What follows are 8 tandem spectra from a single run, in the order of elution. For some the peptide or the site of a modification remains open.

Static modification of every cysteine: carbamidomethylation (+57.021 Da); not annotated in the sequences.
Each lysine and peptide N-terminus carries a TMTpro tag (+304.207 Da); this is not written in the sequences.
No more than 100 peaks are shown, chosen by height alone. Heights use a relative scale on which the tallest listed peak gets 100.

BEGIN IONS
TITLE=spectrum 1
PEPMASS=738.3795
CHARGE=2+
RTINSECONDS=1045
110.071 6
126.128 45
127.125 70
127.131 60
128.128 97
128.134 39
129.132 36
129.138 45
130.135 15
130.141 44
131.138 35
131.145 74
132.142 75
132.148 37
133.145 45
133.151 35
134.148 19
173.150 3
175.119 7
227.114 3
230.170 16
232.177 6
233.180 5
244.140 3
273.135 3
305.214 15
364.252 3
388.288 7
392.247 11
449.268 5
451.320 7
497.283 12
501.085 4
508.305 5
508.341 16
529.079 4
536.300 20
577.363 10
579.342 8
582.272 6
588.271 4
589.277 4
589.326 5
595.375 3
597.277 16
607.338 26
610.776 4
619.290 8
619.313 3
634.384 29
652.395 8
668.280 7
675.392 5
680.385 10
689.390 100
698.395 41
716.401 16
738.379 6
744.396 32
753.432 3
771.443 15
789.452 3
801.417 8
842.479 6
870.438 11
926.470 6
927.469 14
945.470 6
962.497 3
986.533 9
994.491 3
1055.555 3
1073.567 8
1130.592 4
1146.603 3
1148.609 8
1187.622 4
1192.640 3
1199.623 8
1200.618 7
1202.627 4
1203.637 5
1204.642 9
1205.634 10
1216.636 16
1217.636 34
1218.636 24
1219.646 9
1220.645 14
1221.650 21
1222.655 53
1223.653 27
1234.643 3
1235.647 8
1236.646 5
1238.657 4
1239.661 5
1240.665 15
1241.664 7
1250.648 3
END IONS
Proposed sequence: SGSAHGS[Phospho]GK
Conf.: 99%
Formula: C46[13C]14H101N14[15N]4O22P; Theoretical neutral mass: 1474.7427 Da; Precursor error: +1.2 ppm; Explained intensity: 68%; Bonds covered: 8 of 8; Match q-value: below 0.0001
Interpreted peaks: 689.39 [p-H3PO4^2], 128.13 [reporter], 132.14 [reporter], 131.15 [reporter], 127.13 [reporter], 127.13 [reporter], 133.15 [reporter], 129.14 [reporter], 126.13 [reporter], 130.14 [reporter], 128.13 [reporter], 132.15 [reporter], 129.13 [reporter], 133.15 [reporter], 131.14 [reporter], 744.40 [b5], 634.38 [y4-H3PO4], 607.34 [b4], 536.30 [b3], 134.15 [reporter], 508.34 [y2], 716.40 [a5], 305.21 [tag ion], 771.44 [y5-H3PO4], 130.14 [reporter], 927.47 [b8-H3PO4], 392.25 [b1], 870.44 [b7-H3PO4], 577.36 [y3-H3PO4], 986.53 [y8-H3PO4], 579.34 [a4], 801.42 [b6], 451.32 [y1], 110.07 [imm H], 738.38 [p^2], 842.48 [y6-H3PO4], 508.31 [a3], 589.33 [b4-H2O], 449.27 [b2], 364.25 [a1]

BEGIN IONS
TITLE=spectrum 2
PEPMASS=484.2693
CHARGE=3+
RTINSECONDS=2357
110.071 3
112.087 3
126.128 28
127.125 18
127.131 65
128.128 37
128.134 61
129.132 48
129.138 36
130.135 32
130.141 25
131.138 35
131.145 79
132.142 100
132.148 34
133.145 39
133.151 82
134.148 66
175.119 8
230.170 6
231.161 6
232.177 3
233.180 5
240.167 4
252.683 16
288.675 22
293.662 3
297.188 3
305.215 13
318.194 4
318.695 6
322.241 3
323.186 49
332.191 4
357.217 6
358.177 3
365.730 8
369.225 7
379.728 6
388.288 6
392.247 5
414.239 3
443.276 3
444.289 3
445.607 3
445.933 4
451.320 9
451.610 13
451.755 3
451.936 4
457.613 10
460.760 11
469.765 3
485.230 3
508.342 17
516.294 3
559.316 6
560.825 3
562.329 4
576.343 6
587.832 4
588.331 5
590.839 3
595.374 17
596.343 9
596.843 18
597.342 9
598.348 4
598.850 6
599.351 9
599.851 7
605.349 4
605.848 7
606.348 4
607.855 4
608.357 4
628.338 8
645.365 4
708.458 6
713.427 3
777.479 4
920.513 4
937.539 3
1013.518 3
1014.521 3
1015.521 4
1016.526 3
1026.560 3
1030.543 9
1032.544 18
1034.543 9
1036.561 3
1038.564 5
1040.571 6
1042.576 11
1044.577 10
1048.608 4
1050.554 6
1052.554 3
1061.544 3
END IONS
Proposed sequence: RDS[Phospho]LSGK
Conf.: 99%
Formula: C46[13C]14H106N13[15N]4O21P; Theoretical neutral mass: 1449.7838 Da; Precursor error: +1.6 ppm; Explained intensity: 72%; Bonds covered: 6 of 6
Interpreted peaks: 132.14 [reporter], 133.15 [reporter], 131.15 [reporter], 134.15 [reporter], 127.13 [reporter], 128.13 [reporter], 323.19 [b3-H3PO4^2], 129.13 [reporter], 133.15 [reporter], 128.13 [reporter], 129.14 [reporter], 131.14 [reporter], 132.15 [reporter], 130.14 [reporter], 126.13 [reporter], 130.14 [reporter], 288.68 [b2^2], 127.13 [reporter], 595.37 [y3], 508.34 [y2], 451.61 [p-H3PO4^3], 305.22 [tag ion], 451.32 [y1], 559.32 [b2-NH3], 231.16 [b1^2], 576.34 [b2], 379.73 [b4-H3PO4^2], 708.46 [y4], 777.48 [y5-H3PO4], 645.37 [b3-H3PO4], 451.76 [b6-H3PO4^2], 112.09 [imm R-NH3]

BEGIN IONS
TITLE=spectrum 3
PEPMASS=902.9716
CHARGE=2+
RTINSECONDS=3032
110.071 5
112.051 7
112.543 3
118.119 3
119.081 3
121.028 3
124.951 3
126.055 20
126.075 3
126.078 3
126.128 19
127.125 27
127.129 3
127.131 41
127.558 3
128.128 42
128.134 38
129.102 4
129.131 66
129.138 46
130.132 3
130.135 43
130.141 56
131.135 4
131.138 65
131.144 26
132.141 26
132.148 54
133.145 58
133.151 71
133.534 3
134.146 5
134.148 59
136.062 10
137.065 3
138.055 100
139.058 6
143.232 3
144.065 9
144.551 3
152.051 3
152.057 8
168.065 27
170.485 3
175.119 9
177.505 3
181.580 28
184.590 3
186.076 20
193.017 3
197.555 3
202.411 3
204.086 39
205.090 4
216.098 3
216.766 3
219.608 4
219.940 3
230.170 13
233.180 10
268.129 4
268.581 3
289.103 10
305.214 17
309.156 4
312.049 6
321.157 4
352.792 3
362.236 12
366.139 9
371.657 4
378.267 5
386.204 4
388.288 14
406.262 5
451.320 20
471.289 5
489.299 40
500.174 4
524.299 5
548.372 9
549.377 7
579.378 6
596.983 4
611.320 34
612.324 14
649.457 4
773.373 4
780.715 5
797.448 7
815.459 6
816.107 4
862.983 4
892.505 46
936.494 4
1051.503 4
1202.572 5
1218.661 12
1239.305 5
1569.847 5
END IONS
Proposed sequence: TT[Phospho]PTQPSEQK
Conf.: 99%
Formula: C62[13C]14H128N15[15N]4O28P; Theoretical neutral mass: 1803.9265 Da; Precursor error: +1.2 ppm; Explained intensity: 60%; Bonds covered: 5 of 9; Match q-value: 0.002
Interpreted peaks: 133.15 [reporter], 129.13 [reporter], 131.14 [reporter], 134.15 [reporter], 133.15 [reporter], 130.14 [reporter], 132.15 [reporter], 892.51 [y5], 129.14 [reporter], 130.14 [reporter], 128.13 [reporter], 127.13 [reporter], 489.30 [b2-H3PO4], 128.13 [reporter], 127.13 [reporter], 131.14 [reporter], 132.14 [reporter], 451.32 [y1], 126.13 [reporter], 305.21 [tag ion], 1218.66 [y8], 815.46 [b5-H3PO4], 579.38 [y2], 406.26 [b1], 134.15 [reporter], 378.27 [a1], 131.14 [reporter], 130.13 [reporter], 127.13 [reporter]

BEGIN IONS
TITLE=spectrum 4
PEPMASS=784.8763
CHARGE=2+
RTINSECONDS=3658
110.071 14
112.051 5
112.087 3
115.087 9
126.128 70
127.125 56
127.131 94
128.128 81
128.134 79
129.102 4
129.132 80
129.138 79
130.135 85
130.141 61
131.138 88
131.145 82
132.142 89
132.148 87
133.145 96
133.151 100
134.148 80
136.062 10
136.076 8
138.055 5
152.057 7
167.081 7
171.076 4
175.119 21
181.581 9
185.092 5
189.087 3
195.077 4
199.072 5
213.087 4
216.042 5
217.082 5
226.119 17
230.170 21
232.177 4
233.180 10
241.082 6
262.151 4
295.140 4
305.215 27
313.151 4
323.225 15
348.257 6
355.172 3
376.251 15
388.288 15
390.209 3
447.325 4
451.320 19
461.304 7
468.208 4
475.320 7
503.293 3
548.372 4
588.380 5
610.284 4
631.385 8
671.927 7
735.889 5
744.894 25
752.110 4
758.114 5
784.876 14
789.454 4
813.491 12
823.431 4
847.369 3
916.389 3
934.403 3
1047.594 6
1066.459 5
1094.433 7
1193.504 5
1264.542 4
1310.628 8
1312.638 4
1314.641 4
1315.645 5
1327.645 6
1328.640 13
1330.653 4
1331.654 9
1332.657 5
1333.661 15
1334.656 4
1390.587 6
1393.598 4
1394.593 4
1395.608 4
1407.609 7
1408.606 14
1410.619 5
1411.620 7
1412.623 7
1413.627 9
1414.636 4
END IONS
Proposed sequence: AVCSTY[Phospho]LQSR
Conf.: 99%
Formula: C57[13C]7H107N16[15N]2O23PS; Theoretical neutral mass: 1567.7390 Da; Precursor error: -0.6 ppm; Explained intensity: 76%; Bonds covered: 9 of 9
Interpreted peaks: 133.15 [reporter], 133.15 [reporter], 127.13 [reporter], 132.14 [reporter], 131.14 [reporter], 132.15 [reporter], 130.14 [reporter], 131.15 [reporter], 128.13 [reporter], 129.13 [reporter], 134.15 [reporter], 129.14 [reporter], 128.13 [reporter], 126.13 [reporter], 130.14 [reporter], 127.13 [reporter], 305.22 [tag ion], 175.12 [y1], 376.25 [b1], 784.88 [p^2], 136.08 [imm Y], 1094.43 [y8], 475.32 [b2], 348.26 [a1], 1066.46 [b6], 735.89 [p-H3PO4^2], 1193.50 [y9], 216.04 [imm Y(ph)], 262.15 [y2], 823.43 [b5], 447.33 [a2], 916.39 [y7-H2O], 847.37 [y6], 112.09 [imm R-NH3], 390.21 [y3], 934.40 [y7], 503.29 [y4]

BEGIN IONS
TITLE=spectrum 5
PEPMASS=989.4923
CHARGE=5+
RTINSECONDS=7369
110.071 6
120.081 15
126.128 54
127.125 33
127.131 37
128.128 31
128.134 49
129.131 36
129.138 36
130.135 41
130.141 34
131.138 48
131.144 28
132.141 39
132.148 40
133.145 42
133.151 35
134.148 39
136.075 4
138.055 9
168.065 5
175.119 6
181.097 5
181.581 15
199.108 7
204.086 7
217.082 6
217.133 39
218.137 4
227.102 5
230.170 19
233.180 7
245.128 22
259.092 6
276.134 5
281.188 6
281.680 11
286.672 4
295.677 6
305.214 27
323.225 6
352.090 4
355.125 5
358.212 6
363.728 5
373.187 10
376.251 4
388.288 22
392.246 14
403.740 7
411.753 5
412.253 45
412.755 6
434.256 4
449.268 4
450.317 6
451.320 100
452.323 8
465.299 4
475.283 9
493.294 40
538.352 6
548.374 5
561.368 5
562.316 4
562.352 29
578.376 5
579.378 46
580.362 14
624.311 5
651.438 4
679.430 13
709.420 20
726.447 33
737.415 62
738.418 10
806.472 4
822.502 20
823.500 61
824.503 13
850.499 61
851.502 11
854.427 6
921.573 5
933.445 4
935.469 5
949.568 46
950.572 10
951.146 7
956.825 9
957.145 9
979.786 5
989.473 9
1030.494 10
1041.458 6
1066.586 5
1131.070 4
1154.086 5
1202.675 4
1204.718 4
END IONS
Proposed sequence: STPFIVPSSPTEQEGRQDKPM[Oxidation]DTSVLS[Phospho]EEGGEPFQK
Conf.: 25%
Alternative assignments: STPFIVPSS[Phospho]PTEQEGRQDKPM[Oxidation]DTSVLSEEGGEPFQK (20%); STPFIVPSSPTEQEGRQDKPM[Oxidation]DTS[Phospho]VLSEEGGEPFQK (20%); STPFIVPSSPTEQEGRQDKPM[Oxidation]DT[Phospho]SVLSEEGGEPFQK (10%); none of these (25%)
The fragments leave the site open.
Interpreted peaks (first sequence): 451.32 [y1], 737.42 [b4], 850.50 [b5], 823.50 [y4], 126.13 [reporter], 128.13 [reporter], 131.14 [reporter], 949.57 [b6], 579.38 [y2], 412.25 [y4^2], 133.15 [reporter], 130.14 [reporter], 132.15 [reporter], 493.29 [b2], 132.14 [reporter], 134.15 [reporter], 217.13 [int. PF-CO], 127.13 [reporter], 129.13 [reporter], 129.14 [reporter], 133.15 [reporter], 130.14 [reporter], 726.45 [y3], 127.13 [reporter], 128.13 [reporter], 562.35 [a3], 131.14 [reporter], 305.21 [tag ion], 245.13 [int. PF], 822.50 [a5], 709.42 [y3-NH3], 120.08 [imm F], 392.25 [b1], 824.50 [y4 isotope], 281.68 [y2-NH3^2], 851.50 [b5 isotope], 738.42 [b4 isotope], 950.57 [b6 isotope], 373.19 [int. PFQ], 475.28 [b2-H2O], 452.32 [y1 isotope], 403.74 [y4-NH3^2], 199.11 [int. TP], 412.76 [y4^2 isotope], 259.09 [int. EE], 358.21 [int. PFI], 217.08 [int. DT], 276.13 [int. FQ], 181.10 [int. TP-H2O], 921.57 [a6], 561.37 [y2-H2O], 363.73 [y3^2], 227.10 [int. EP], 1066.59 [y7], 1131.07 [b18^2], 218.14 [int. PF-CO isotope], 465.30 [a2], 806.47 [y4-NH3], 933.45 [y19^3], 1202.68 [b9-H2O]

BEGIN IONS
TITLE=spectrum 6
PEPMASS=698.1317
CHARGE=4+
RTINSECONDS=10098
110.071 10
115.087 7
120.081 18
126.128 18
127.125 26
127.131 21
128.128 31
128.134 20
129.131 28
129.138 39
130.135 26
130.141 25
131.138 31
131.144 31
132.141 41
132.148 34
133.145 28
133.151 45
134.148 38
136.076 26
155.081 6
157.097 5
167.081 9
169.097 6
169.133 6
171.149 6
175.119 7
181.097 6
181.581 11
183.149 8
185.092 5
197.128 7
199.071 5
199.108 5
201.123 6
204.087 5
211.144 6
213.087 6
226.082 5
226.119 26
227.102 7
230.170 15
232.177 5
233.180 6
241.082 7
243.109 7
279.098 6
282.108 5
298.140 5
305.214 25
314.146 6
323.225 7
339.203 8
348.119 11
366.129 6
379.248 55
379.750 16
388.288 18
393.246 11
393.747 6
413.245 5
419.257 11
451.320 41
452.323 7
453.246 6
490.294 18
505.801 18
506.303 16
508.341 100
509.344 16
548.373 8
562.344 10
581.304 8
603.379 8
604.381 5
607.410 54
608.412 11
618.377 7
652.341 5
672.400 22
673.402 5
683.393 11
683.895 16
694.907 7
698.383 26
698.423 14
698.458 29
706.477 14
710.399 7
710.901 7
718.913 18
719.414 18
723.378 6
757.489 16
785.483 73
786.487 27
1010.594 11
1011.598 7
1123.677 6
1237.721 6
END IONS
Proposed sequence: NAIS[Phospho]LPQLNQAAYDSLVVGK
Conf.: 99%
Formula: C109[13C]14H204N27[15N]4O39P; Theoretical neutral mass: 2788.5021 Da; Precursor error: -1.6 ppm; Explained intensity: 66%; Bonds covered: 7 of 19; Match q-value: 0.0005
Interpreted peaks: 508.34 [y2], 785.48 [b5-H3PO4], 607.41 [y3], 133.15 [reporter], 132.14 [reporter], 451.32 [y1], 129.14 [reporter], 134.15 [reporter], 132.15 [reporter], 131.14 [reporter], 128.13 [reporter], 131.14 [reporter], 129.13 [reporter], 133.15 [reporter], 786.49 [b5-H3PO4 isotope], 127.13 [reporter], 130.14 [reporter], 136.08 [imm Y], 130.14 [reporter], 305.21 [tag ion], 672.40 [b4-H3PO4], 127.13 [reporter], 128.13 [reporter], 126.13 [reporter], 718.91 [y11-H2O^2], 490.29 [b2], 719.41 [y11-H2O^2 isotope], 509.34 [y2 isotope], 706.48 [y4], 348.12 [int. YDS-H2O], 419.26 [b1], 608.41 [y3 isotope], 1010.59 [b7-H3PO4], 339.20 [int. LPQ], 603.38 [b3], 581.30 [int. PQLNQ], 452.32 [y1 isotope], 1011.60 [b7-H3PO4 isotope], 1123.68 [b8-H3PO4], 366.13 [int. YDS], 314.15 [int. NQA], 1237.72 [b9-H3PO4], 453.25 [int. PQLN], 673.40 [b4-H3PO4 isotope], 604.38 [b3 isotope], 652.34 [int. PQLNQA]

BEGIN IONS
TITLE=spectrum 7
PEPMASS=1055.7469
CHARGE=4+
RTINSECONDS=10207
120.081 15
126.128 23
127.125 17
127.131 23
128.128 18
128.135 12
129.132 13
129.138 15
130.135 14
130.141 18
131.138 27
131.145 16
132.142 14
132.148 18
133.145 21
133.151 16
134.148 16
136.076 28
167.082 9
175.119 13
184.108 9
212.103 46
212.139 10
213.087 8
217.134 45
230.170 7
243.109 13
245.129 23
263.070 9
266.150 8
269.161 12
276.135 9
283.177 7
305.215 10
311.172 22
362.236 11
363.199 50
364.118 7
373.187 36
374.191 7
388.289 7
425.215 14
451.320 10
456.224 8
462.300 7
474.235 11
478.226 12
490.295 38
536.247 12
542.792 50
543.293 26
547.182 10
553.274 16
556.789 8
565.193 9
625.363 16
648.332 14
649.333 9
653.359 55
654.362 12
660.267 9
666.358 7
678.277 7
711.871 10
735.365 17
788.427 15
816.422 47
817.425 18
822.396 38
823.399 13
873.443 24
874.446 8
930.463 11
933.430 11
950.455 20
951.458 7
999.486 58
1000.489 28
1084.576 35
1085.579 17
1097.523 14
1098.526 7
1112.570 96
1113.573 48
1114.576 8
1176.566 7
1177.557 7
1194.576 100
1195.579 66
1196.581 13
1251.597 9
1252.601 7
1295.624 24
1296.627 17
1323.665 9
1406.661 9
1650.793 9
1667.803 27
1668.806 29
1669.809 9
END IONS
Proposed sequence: GQYYGGS[Phospho]LPNVNQIGSGTM[Oxidation]DLPFQTPFQSSGLDTSR
Conf.: 99%
Formula: C174[13C]7H277N46[15N]2O64PS; Theoretical neutral mass: 4218.9530 Da; Precursor error: +1.3 ppm; Explained intensity: 85%; Bonds covered: 17 of 35
Interpreted peaks: 1194.58 [y11], 1112.57 [b8-H3PO4], 1195.58 [y11 isotope], 999.49 [b7-H3PO4], 653.36 [b3], 363.20 [y3], 1113.57 [b8-H3PO4 isotope], 816.42 [b4], 212.10 [int. PN], 217.13 [int. PF-CO], 490.30 [b2], 822.40 [y8], 373.19 [int. PFQ], 1668.81 [y15 isotope], 136.08 [imm Y], 1000.49 [b7-H3PO4 isotope], 1667.80 [y15], 131.14 [reporter], 873.44 [b5], 1295.62 [y12], 245.13 [int. PF], 126.13 [reporter], 127.13 [reporter], 311.17 [int. PNV], 133.15 [reporter], 950.46 [y9], 817.43 [b4 isotope], 128.13 [reporter], 132.15 [reporter], 130.14 [reporter], 735.37 [y7], 127.13 [reporter], 1296.63 [y12 isotope], 625.36 [a3], 134.15 [reporter], 131.15 [reporter], 133.15 [reporter], 553.27 [int. PNVNQ], 788.43 [a4], 120.08 [imm F], 129.14 [reporter], 1097.52 [y10], 425.22 [int. PNVN], 130.14 [reporter], 648.33 [y6], 132.14 [reporter], 823.40 [y8 isotope], 1196.58 [y11 2nd isotope], 175.12 [y1], 129.13 [reporter], 243.11 [int. NQ], 128.14 [reporter], 654.36 [b3 isotope], 478.23 [y4], 474.24 [int. PFQT], 933.43 [y9-NH3], 930.46 [b6], 362.24 [b1], 305.22 [tag ion], 276.14 [int. FQ], 1669.81 [y15 2nd isotope], 263.07 [int. M[Oxidation]D], 1406.66 [y13-NH3], 1323.67 [b10-H3PO4], 649.33 [y6 isotope], 184.11 [int. PN-CO], 456.22 [int. NVNQ], 874.45 [b5 isotope], 1114.58 [b8-H3PO4 2nd isotope], 364.12 [int. TM[Oxidation]D], 951.46 [y9 isotope], 1176.57 [y11-H2O], 462.30 [a2], 666.36 [int. PNVNQI], 1098.53 [y10 isotope], 374.19 [int. PFQ isotope]

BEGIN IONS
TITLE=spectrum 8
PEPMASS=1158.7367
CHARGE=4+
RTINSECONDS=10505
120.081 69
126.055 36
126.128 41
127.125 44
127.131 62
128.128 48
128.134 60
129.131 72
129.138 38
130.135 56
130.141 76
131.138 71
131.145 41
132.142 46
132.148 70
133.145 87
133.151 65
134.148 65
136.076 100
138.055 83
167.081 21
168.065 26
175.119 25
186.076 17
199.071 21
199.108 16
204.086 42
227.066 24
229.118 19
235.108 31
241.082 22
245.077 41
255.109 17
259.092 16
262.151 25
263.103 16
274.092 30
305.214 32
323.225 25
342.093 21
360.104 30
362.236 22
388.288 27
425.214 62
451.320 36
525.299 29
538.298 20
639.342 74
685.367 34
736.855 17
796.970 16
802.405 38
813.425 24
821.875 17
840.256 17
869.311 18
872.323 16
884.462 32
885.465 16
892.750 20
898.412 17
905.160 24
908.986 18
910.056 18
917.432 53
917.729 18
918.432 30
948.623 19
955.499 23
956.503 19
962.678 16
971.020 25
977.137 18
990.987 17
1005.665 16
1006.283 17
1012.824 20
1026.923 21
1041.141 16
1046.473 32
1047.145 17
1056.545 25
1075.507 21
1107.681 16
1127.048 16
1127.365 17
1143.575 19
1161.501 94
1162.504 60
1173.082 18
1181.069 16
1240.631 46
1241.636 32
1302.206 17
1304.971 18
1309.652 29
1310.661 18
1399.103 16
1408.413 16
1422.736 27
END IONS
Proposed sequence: GYNYDEDFEDDDLYGQSVEDDYCIS[Phospho]PSTAAQFIYSR
Conf.: 98%
Formula: C193[13C]7H281N44[15N]2O77PS; Theoretical neutral mass: 4630.9121 Da; Precursor error: +1.2 ppm; Explained intensity: 65%; Bonds covered: 18 of 35
Interpreted peaks: 136.08 [imm Y], 1161.50 [b7], 133.15 [reporter], 130.14 [reporter], 639.34 [b3], 129.13 [reporter], 131.14 [reporter], 132.15 [reporter], 120.08 [imm F], 133.15 [reporter], 134.15 [reporter], 127.13 [reporter], 425.21 [y3], 128.13 [reporter], 1162.50 [b7 isotope], 130.14 [reporter], 917.43 [b5], 128.13 [reporter], 132.14 [reporter], 1240.63 [y11], 127.13 [reporter], 131.15 [reporter], 126.13 [reporter], 802.41 [b4], 129.14 [reporter], 685.37 [y5], 1241.64 [y11 isotope], 305.21 [tag ion], 1046.47 [b6], 884.46 [y7], 360.10 [int. DED], 918.43 [b5 isotope], 525.30 [b2], 1309.65 [y12-H3PO4], 1422.74 [y13-H3PO4], 175.12 [y1], 1056.55 [y9], 262.15 [y2], 813.43 [y6], 955.50 [y8], 362.24 [b1], 342.09 [int. DED-H2O], 538.30 [y4], 956.50 [y8 isotope], 1143.58 [y10], 1310.66 [y12-H3PO4 isotope], 885.47 [y7 isotope]

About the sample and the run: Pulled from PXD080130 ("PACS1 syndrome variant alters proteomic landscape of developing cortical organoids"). organism=Homo sapiens. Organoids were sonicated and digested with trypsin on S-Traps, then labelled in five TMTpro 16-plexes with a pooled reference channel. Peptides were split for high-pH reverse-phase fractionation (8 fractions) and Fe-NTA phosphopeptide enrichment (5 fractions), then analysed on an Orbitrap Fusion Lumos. Recorded for this sample: material: cortical organoids. Enzymatic digestion was performed using trypsin. Fragmentation was carried out by HCD, with Orbitrap Fusion Lumos as the instrument.